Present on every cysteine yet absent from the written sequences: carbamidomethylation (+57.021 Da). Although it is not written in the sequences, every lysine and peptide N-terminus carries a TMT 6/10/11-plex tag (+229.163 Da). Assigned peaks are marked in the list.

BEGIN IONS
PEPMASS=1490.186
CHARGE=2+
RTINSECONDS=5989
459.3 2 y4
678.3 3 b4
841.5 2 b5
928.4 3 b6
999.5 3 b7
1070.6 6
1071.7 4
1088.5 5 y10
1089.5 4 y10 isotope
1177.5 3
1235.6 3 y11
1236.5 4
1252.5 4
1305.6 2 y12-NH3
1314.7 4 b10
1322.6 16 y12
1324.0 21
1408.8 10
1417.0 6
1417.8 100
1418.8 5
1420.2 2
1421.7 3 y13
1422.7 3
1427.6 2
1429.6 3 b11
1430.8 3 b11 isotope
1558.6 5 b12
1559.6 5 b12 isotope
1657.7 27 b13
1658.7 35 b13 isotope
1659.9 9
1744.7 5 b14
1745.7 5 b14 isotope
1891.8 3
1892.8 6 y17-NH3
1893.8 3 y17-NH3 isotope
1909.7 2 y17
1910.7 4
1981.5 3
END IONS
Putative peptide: AVYDYSAADEDEVSFQDGDTIVNVQ, probability 99%
Modifications: only the fixed ones
Elemental formula: C126[13C]4H192N29[15N]O50
Calculated monoisotopic mass: 2978.3508 Da
Share of listed intensity explained: 44%
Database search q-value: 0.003
Species: Homo sapiens
Neutral mass: 2978.357 Da
Specificity: one end was not made by the enzyme
Order not shown by the fragments: A1-D4, D9-E10, Q16-I21, V22-Q25

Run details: The sample derives from Homo sapiens. The sample: material: bronchoalveolar lavage fluid supernatant; mixed groups: active TB pretreatment and end of treatment in one TMT set; extract: albumin and IgG depleted, C18 StageTip fractionated peptides; fraction: fraction 2. The protein sample was treated with trypsin for digestion. Peptides were fragmented with CID and the spectra were recorded on Orbitrap Fusion Lumos. Fragment masses are of low resolution, good to about 0.5 m/z.